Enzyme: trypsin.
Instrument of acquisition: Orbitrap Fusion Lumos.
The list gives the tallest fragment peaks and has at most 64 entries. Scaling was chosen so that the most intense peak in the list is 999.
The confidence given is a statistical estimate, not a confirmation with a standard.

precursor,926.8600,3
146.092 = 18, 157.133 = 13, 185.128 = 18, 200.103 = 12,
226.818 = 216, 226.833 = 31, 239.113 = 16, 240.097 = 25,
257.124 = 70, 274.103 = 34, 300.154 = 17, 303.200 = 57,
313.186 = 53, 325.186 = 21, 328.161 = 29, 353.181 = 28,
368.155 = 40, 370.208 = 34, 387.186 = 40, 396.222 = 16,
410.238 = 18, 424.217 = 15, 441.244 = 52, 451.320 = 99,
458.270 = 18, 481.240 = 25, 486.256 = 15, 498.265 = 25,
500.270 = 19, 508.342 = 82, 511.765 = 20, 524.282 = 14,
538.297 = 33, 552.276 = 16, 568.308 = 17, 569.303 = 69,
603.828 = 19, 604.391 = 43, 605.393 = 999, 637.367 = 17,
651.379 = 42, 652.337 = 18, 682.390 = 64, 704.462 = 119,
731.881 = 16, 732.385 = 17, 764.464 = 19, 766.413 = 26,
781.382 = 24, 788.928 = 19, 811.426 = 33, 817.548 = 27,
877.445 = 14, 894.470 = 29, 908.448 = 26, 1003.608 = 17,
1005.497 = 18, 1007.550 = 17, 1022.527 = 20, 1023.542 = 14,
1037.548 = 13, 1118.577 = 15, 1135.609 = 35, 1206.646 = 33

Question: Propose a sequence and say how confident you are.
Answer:
1. AIQQQIENPLAQQILSGELVPGK[TMTpro] 99%

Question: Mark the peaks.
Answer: {"451.320": "y1", "508.342": "y2", "605.393": "y3", "303.200": "y3++", "704.462": "y4", "817.548": "y5", "1003.608": "y7", "185.128": "b2", "313.186": "b3", "441.244": "b4", "569.303": "b5", "682.390": "b6", "811.426": "b7", "1022.527": "b9", "1135.609": "b10", "1206.646": "b11", "424.217": "b4-NH3", "552.276": "b5-NH3", "908.448": "b8-NH3", "1005.497": "b9-NH3", "1118.577": "b10-NH3", "157.133": "a2", "200.103": "internal-AQ", "257.124": "internal-QQ", "274.103": "internal-SGE", "300.154": "internal-GEL", "325.186": "internal-NPL", "328.161": "internal-AQQ", "370.208": "internal-IQQ", "387.186": "internal-LSGE", "396.222": "internal-NPLA", "410.238": "internal-PLAQ", "498.265": "internal-IQQQ", "538.297": "internal-PLAQQ", "651.379": "internal-PLAQQI"}

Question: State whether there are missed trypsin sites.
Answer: Zero missed sites.

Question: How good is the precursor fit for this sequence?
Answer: Referenced to the computed m/z of 926.8610, the error is -1.1 ppm.